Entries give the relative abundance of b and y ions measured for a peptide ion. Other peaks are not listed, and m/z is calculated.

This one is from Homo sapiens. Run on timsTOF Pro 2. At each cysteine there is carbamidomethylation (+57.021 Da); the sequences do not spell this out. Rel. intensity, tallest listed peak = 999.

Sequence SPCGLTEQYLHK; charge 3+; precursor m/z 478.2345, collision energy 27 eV
1) mz:284.172 ab:369 = y2
2) mz:397.256 ab:347 = y3
3) mz:402.144 ab:461 = b4
4) mz:459.738 ab:461 = y7 2+
5) mz:515.228 ab:458 = b5
6) mz:516.280 ab:563 = y8 2+
7) mz:560.319 ab:999 = y4
8) mz:616.276 ab:484 = b6
9) mz:624.806 ab:659 = y10 2+
10) mz:673.332 ab:430 = y11 2+
11) mz:688.378 ab:344 = y5
12) mz:745.319 ab:280 = b7
13) mz:817.420 ab:449 = y6
14) mz:918.468 ab:430 = y7
15) mz:1149.525 ab:678 = b10
16) mz:1248.604 ab:309 = y10

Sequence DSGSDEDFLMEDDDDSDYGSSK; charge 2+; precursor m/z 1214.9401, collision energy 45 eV
1) mz:234.145 ab:627 = y2
2) mz:347.120 ab:493 = b4
3) mz:378.198 ab:649 = y4
4) mz:541.262 ab:999 = y5
5) mz:591.189 ab:644 = b6
6) mz:656.289 ab:368 = y6
7) mz:706.216 ab:519 = b7
8) mz:743.321 ab:476 = y7
9) mz:853.285 ab:982 = b8
10) mz:966.369 ab:428 = b9
11) mz:1088.401 ab:407 = y10
12) mz:1097.409 ab:545 = b10
13) mz:1203.428 ab:631 = y11
14) mz:1332.471 ab:329 = y12
15) mz:1463.511 ab:121 = y13
16) mz:1686.560 ab:199 = b15

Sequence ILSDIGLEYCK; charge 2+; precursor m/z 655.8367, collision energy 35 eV
1) mz:227.175 ab:546 = b2
2) mz:307.143 ab:496 = y2
3) mz:314.207 ab:614 = b3
4) mz:429.234 ab:314 = b4
5) mz:470.207 ab:296 = y3
6) mz:542.318 ab:623 = b5
7) mz:599.249 ab:638 = y4
8) mz:712.333 ab:321 = y5
9) mz:769.355 ab:999 = y6
10) mz:841.467 ab:484 = b8
11) mz:882.439 ab:684 = y7
12) mz:997.466 ab:228 = y8
13) mz:1084.498 ab:462 = y9
14) mz:1197.582 ab:160 = y10

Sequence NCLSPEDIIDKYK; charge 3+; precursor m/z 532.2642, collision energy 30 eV
1) mz:275.081 ab:999 = b2
2) mz:388.165 ab:554 = b3
3) mz:438.271 ab:735 = y3
4) mz:475.197 ab:979 = b4
5) mz:553.298 ab:833 = y4
6) mz:560.798 ab:813 = y9 2+
7) mz:572.250 ab:440 = b5
8) mz:604.314 ab:937 = y10 2+
9) mz:660.856 ab:745 = y11 2+
10) mz:666.382 ab:658 = y5
11) mz:779.466 ab:285 = y6
12) mz:1023.536 ab:523 = y8
13) mz:1120.589 ab:539 = y9

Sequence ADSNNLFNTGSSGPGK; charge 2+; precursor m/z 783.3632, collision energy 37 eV
1) mz:445.241 ab:430 = y5
2) mz:532.273 ab:679 = y6
3) mz:589.294 ab:388 = y7
4) mz:615.273 ab:423 = b6
5) mz:690.342 ab:622 = y8
6) mz:762.342 ab:516 = b7
7) mz:804.385 ab:999 = y9
8) mz:951.453 ab:540 = y10
9) mz:977.432 ab:245 = b9
10) mz:1064.537 ab:569 = y11
11) mz:1178.580 ab:412 = y12

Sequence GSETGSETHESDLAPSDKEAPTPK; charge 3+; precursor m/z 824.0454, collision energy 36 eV
1) mz:375.151 ab:999 = b4
2) mz:442.266 ab:397 = y4
3) mz:486.753 ab:698 = y9 2+
4) mz:513.303 ab:234 = y5
5) mz:535.280 ab:740 = y10 2+
6) mz:570.798 ab:799 = y11 2+
7) mz:609.231 ab:485 = b12 2+
8) mz:627.340 ab:949 = y12 2+
9) mz:642.346 ab:385 = y6
10) mz:701.292 ab:677 = b14 2+
11) mz:749.295 ab:125 = b8
12) mz:749.818 ab:853 = b15 2+
13) mz:770.441 ab:372 = y7
14) mz:885.468 ab:414 = y8
15) mz:886.354 ab:334 = b9
16) mz:911.945 ab:493 = y17 2+
17) mz:972.500 ab:380 = y9
18) mz:976.466 ab:623 = y18 2+
19) mz:1015.396 ab:560 = b10
20) mz:1069.552 ab:105 = y10
21) mz:1140.589 ab:548 = y11
22) mz:1330.539 ab:347 = b13

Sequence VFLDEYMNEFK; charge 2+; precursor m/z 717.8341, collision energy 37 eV
1) mz:604.298 ab:907 = b5
2) mz:668.307 ab:999 = y5
3) mz:767.361 ab:741 = b6
4) mz:831.371 ab:991 = y6
5) mz:960.413 ab:799 = y7
6) mz:1075.440 ab:916 = y8
7) mz:1188.524 ab:774 = y9

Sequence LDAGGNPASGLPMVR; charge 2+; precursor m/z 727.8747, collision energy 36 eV
1) mz:300.155 ab:262 = b3
2) mz:405.228 ab:177 = y3
3) mz:414.198 ab:195 = b5
4) mz:502.281 ab:999 = y4
5) mz:528.241 ab:417 = b6
6) mz:615.365 ab:122 = y5
7) mz:625.294 ab:216 = b7
8) mz:672.386 ab:337 = y6
9) mz:696.331 ab:185 = b8
10) mz:759.418 ab:211 = y7
11) mz:783.363 ab:158 = b9
12) mz:830.455 ab:160 = y8
13) mz:840.385 ab:55 = b10
14) mz:927.508 ab:812 = y9
15) mz:953.469 ab:223 = b11
16) mz:1041.551 ab:187 = y10
17) mz:1098.572 ab:163 = y11
18) mz:1155.594 ab:187 = y12
19) mz:1226.631 ab:190 = y13
20) mz:1280.630 ab:109 = b14
21) mz:1341.658 ab:101 = y14